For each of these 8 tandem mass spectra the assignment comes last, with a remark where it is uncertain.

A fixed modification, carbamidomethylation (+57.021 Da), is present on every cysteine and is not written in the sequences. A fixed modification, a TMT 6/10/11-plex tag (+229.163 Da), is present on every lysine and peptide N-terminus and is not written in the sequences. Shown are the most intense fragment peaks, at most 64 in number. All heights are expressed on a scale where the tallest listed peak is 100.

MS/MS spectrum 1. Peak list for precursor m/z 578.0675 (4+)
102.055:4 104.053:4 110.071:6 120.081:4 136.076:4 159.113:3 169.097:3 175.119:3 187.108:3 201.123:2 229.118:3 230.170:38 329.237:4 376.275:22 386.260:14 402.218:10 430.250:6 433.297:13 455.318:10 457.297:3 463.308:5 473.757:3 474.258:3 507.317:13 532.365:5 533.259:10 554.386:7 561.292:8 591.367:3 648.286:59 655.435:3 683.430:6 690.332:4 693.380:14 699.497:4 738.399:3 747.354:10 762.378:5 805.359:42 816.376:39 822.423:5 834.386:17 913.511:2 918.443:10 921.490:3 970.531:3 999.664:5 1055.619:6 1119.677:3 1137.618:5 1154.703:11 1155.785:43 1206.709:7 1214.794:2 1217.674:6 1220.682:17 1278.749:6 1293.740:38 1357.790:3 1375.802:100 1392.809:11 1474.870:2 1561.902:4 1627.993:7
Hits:
* GDMDVSVPKVEGEMK picked at isotope +1 0.99
PTMs: only the fixed ones
Order not fixed by the main ion series: G1-D2, G12-E13
Annotation: [(376.275, "y1"), (507.317, "y2"), (693.380, "y4"), (822.423, "y5"), (921.490, "y6"), (1278.749, "y7"), (1375.802, "y8"), (1474.870, "y9"), (1561.902, "y10"), (402.218, "b2"), (533.259, "b3"), (648.286, "b4"), (747.354, "b5"), (834.386, "b6"), (1357.790, "y8-18"), (816.376, "b6-18"), (159.113, "int(VS-28)"), (169.097, "int(VS-18)"), (187.108, "int(VS)"), (201.123, "int(VE-28)"), (229.118, "int(VE)"), (455.318, "int(PK)"), (554.386, "int(VPK)"), (683.430, "int(PKVE)"), (102.055, "imm(E)"), (104.053, "imm(M)"), (230.170, "whole tag")]

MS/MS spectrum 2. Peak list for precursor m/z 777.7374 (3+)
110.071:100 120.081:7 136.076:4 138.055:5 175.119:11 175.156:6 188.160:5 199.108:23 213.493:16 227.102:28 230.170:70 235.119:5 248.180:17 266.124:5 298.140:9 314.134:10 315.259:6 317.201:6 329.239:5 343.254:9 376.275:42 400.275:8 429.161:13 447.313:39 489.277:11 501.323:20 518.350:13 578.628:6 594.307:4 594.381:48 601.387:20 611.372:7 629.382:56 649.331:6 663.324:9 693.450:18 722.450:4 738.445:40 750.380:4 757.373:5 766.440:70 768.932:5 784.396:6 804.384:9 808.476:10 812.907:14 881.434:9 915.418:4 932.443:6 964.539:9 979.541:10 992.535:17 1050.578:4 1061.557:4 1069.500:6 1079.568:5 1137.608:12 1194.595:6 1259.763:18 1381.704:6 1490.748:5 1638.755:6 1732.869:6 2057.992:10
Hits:
* LGTQHPESN[Deamidated]SAGNDVFAK 0.99
PTMs: deamidation on N9
Order not fixed by the main ion series: P6-E7, G12-N13
Annotation: [(376.275, "y1"), (447.313, "y2"), (594.381, "y3"), (693.450, "y4"), (808.476, "y5"), (979.541, "y7"), (1050.578, "y8"), (1137.608, "y9"), (343.254, "b1"), (400.275, "b2"), (501.323, "b3"), (629.382, "b4"), (766.440, "b5"), (992.535, "b7"), (1079.568, "b8"), (1194.595, "b9"), (1638.755, "b14"), (611.372, "b4-18"), (1061.557, "b8-18"), (315.259, "a1"), (601.387, "a4"), (738.445, "a5"), (964.539, "a7"), (199.108, "int(PE-28)"), (227.102, "int(PE)"), (235.119, "int(HP)"), (266.124, "int(QH)"), (314.134, "int(PES)"), (429.161, "int(PESN[Deamidated])"), (110.071, "imm(H)"), (120.081, "imm(F)"), (230.170, "whole tag")]

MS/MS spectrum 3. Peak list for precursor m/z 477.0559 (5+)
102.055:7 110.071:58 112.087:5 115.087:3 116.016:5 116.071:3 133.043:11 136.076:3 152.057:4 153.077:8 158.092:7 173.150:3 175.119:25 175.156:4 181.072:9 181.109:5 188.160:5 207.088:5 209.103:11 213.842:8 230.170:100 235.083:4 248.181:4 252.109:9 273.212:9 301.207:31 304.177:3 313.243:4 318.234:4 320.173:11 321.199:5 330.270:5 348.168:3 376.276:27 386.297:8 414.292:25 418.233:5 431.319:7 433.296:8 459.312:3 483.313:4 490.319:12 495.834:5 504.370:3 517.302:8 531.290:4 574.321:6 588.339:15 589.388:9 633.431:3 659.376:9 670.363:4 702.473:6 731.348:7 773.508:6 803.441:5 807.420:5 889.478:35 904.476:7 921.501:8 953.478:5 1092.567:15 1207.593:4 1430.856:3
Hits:
* AICENKN[Deamidated]GNPHRENLR 0.75
Annotation: [(175.119, "y1"), (531.290, "y4"), (921.501, "y7"), (1092.567, "y9"), (1207.593, "y10"), (904.476, "y13^2"), (301.207, "b1"), (414.292, "b2"), (574.321, "b3"), (158.092, "y1-17"), (670.363, "y5-17"), (807.420, "y6-17"), (273.212, "a1"), (386.297, "a2"), (102.055, "imm(E)"), (110.071, "imm(H)"), (112.087, "imm(R-17)"), (133.043, "imm(C(cam))"), (230.170, "whole tag")]

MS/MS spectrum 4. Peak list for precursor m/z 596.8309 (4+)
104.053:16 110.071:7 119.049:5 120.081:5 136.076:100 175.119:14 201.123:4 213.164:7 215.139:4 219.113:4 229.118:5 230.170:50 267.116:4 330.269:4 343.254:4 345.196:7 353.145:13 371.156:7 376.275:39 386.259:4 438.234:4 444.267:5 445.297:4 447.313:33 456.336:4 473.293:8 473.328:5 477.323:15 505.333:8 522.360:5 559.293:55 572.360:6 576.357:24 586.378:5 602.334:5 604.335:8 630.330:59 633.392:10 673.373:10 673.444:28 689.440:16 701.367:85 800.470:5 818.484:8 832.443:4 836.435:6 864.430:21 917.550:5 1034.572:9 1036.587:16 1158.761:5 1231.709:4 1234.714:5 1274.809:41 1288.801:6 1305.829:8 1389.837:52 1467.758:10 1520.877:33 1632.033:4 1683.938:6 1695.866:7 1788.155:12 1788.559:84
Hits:
* DVDAAYMN[Deamidated]KVELEAK 0.98
PTMs: deamidation on N8
Order not fixed by the main ion series: none
Annotation: [(376.275, "y1"), (447.313, "y2"), (576.357, "y3"), (689.440, "y4"), (818.484, "y5"), (917.550, "y6"), (1274.809, "y7"), (1389.837, "y8"), (1520.877, "y9"), (1683.938, "y10"), (345.196, "b1"), (444.267, "b2"), (559.293, "b3"), (630.330, "b4"), (701.367, "b5"), (864.430, "b6"), (1467.758, "b9"), (1695.866, "b11"), (800.470, "y5-18"), (602.334, "a4"), (673.373, "a5"), (836.435, "a6"), (201.123, "int(VE-28)"), (229.118, "int(VE)"), (445.297, "int(N[Deamidated]K-28)"), (473.293, "int(N[Deamidated]K)"), (572.360, "int(N[Deamidated]KV)"), (586.378, "int(KVE)"), (604.335, "int(MN[Deamidated]K)"), (104.053, "imm(M)"), (136.076, "imm(Y)"), (230.170, "whole tag")]

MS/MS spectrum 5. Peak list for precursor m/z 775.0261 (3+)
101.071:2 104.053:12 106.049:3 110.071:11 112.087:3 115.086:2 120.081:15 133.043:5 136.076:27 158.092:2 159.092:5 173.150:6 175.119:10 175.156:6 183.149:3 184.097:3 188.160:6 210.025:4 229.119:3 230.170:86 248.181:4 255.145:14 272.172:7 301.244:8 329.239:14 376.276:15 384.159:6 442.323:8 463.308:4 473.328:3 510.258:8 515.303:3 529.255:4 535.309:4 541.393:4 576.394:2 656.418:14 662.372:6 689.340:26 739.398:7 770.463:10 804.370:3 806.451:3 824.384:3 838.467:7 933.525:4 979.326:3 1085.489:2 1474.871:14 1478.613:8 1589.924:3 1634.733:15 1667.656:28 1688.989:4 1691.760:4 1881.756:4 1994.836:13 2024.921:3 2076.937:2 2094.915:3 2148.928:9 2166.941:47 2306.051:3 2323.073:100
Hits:
* VLVDNYFCGAEDGLSCPR + a sodium ion in place of a proton (+21.982 Da) (site open) 0.90
Annotation: [(175.119, "y1"), (272.172, "y2"), (689.340, "y6"), (804.370, "y7"), (1667.656, "y14"), (1881.756, "y16"), (1994.836, "y17"), (329.239, "b1"), (442.323, "b2"), (541.393, "b3"), (656.418, "b4"), (770.463, "b5"), (933.525, "b6"), (1634.733, "b12"), (1691.760, "b13"), (158.092, "y1-17"), (255.145, "y2-17"), (301.244, "a1"), (2323.073, "prec"), (112.087, "imm(R-17)"), (120.081, "imm(F)"), (133.043, "imm(C(cam))"), (136.076, "imm(Y)"), (230.170, "whole tag")]

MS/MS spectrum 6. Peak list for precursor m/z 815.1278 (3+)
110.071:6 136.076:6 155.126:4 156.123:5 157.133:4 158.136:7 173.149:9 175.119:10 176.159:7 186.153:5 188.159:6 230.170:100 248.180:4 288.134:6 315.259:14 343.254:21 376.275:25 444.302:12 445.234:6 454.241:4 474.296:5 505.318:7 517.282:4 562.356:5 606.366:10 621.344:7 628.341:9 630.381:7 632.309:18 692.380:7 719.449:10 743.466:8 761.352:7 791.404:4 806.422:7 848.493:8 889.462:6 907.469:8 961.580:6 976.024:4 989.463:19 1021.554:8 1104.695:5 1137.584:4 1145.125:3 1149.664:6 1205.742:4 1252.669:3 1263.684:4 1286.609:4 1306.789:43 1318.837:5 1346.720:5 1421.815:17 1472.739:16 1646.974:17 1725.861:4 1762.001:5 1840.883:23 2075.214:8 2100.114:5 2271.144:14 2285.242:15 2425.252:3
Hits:
* ITWLYDN[Deamidated]TTGKQWK picked at isotope +1 0.90
PTMs: deamidation on N7
Order not fixed by the main ion series: Y5-D6, G10-Q12
Annotation: [(376.275, "y1"), (562.356, "y2"), (1104.695, "y5"), (1205.742, "y6"), (1306.789, "y7"), (1421.815, "y8"), (2100.114, "y13"), (343.254, "b1"), (444.302, "b2"), (630.381, "b3"), (743.466, "b4"), (1021.554, "b6"), (315.259, "a1"), (136.076, "imm(Y)"), (230.170, "whole tag")]

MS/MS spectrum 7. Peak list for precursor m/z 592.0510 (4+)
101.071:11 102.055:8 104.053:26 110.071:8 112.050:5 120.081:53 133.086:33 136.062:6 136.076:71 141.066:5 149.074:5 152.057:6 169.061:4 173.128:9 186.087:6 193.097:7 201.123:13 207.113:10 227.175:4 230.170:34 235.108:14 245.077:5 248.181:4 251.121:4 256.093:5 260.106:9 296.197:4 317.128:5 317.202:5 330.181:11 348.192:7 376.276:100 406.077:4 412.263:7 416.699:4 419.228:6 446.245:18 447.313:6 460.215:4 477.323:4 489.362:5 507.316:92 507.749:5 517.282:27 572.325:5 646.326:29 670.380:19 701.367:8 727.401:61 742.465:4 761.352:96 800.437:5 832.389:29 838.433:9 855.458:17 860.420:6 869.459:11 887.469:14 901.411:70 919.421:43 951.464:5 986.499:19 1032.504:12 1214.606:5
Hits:
* SEAEDASLLSFMQGYMK 0.99
PTMs: only the fixed ones
Order not fixed by the main ion series: L9-F11
Annotation: [(376.276, "y1"), (507.316, "y2"), (670.380, "y3"), (727.401, "y4"), (855.458, "y5"), (986.499, "y6"), (317.202, "b1"), (446.245, "b2"), (517.282, "b3"), (646.326, "b4"), (761.352, "b5"), (832.389, "b6"), (919.421, "b7"), (1032.504, "b8"), (838.433, "y5-17"), (951.464, "y15-18^2"), (901.411, "b7-18"), (1214.606, "b10-18"), (173.128, "int(SL-28)"), (186.087, "int(QG)"), (201.123, "int(SL)"), (207.113, "int(SF-28)"), (227.175, "int(LL)"), (235.108, "int(SF)"), (245.077, "int(ED)"), (260.106, "int(MQ)"), (317.128, "int(MQG)"), (330.181, "int(LSF-18)"), (348.192, "int(LSF)"), (101.071, "imm(Q)"), (102.055, "imm(E)"), (104.053, "imm(M)"), (120.081, "imm(F)"), (136.076, "imm(Y)"), (230.170, "whole tag")]

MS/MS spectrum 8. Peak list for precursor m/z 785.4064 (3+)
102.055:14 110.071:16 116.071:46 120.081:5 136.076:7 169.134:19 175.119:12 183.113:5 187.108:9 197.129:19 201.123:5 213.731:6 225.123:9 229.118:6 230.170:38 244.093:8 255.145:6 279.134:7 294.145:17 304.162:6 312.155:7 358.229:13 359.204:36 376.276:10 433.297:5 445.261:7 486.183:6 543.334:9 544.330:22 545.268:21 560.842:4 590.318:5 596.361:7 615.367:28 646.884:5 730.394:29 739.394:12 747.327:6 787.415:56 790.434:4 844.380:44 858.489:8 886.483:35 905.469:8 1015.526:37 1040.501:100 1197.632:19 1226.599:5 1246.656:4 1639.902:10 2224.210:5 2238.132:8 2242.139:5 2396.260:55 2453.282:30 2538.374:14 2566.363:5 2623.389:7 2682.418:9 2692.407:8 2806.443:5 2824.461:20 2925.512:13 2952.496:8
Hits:
* QSVAN[Deamidated]GVEISVPVPSDADSPR 0.99
PTMs: deamidation on N5
Order not fixed by the main ion series: S10-V11, P12-V13, S15-D16, A17-D18, S19-P20
Annotation: [(175.119, "y1"), (359.204, "y3"), (545.268, "y5"), (747.327, "y7"), (844.380, "y8"), (1040.501, "y10"), (1226.599, "y12"), (358.229, "b1"), (445.261, "b2"), (544.330, "b3"), (615.367, "b4"), (730.394, "b5"), (787.415, "b6"), (886.483, "b7"), (1015.526, "b8"), (255.145, "y2-17"), (1197.632, "b10-18"), (858.489, "a7"), (169.134, "int(VP-28)"), (183.113, "int(IS-18)"), (187.108, "int(SV)"), (197.129, "int(VP)"), (201.123, "int(IS)"), (229.118, "int(VE)"), (244.093, "int(AN[Deamidated]G)"), (486.183, "int(PSDAD)"), (102.055, "imm(E)"), (230.170, "whole tag")]

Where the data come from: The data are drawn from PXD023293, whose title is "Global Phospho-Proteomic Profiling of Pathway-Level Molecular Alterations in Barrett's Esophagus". Origin (species): Homo sapiens. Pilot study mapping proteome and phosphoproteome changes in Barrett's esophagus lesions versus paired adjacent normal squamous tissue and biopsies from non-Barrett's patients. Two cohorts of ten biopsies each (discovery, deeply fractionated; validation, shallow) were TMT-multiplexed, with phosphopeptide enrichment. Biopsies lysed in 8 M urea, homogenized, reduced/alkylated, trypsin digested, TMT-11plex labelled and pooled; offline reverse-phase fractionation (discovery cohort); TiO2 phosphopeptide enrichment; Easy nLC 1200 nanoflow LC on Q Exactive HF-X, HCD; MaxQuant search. Cleavage enzyme: trypsin. The instrument was Q Exactive HF-X. Processing: isotope clusters collapsed and converted to charge 1; other peaks left as measured.